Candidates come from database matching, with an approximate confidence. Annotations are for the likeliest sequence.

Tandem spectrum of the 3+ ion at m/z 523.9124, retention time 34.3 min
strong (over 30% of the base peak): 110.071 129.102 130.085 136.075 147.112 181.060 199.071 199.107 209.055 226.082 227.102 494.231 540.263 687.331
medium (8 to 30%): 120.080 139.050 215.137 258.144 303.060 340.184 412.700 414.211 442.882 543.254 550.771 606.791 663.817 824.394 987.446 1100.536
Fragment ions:
147.112 y1
540.263 y4
687.331 y5
824.394 y6
412.700 y6^2+
987.446 y7
494.231 y7^2+
1100.536 y8
550.771 y8^2+
663.817 y10^2+
442.882 y10^3+
129.102 y1-H2O
130.085 y1-NH3
258.144 y2-H2O
226.082 b2-H2O
199.107 int. PE-CO
227.102 int. PE
340.184 int. PEI
414.211 int. IYH
543.254 int. EIYH
110.071 imm. H
120.080 imm. F
136.075 imm. Y
Proposed peptide: ENPEIYHFTYEK
Est. probability: 0.99
Runners-up: none found
Elemental formula: C73H100N16O23
Theoretical neutral mass: 1568.7147 Da
Error: +0.4 ppm
Matched intensity: 79%

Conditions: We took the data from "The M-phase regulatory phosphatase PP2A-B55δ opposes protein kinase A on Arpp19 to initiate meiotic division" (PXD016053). Sample from Xenopus laevis. The enzyme used for digestion was trypsin. Acquisition was done on Q Exactive Plus.